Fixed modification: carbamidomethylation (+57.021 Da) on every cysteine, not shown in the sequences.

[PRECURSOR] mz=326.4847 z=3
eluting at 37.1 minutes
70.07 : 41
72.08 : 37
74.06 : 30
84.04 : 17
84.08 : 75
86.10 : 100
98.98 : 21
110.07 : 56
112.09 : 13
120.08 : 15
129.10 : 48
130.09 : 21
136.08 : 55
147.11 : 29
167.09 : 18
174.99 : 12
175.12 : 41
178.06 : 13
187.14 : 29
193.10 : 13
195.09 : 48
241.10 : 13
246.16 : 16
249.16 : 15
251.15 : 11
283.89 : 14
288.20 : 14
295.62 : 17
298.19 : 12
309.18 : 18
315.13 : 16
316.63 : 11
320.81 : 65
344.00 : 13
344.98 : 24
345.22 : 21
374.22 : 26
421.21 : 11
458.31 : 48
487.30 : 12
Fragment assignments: none
Best match: unknown

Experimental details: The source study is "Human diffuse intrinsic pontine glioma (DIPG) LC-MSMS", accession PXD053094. The sample derives from Homo sapiens. The sample: material: anti-Flag immunoprecipitate from whole-cell lysate; extract: Flag affinity pull-down, SDS-PAGE gel bands. Digestion: trypsin. The instrument was Q Exactive HF, and the fragmentation method was HCD.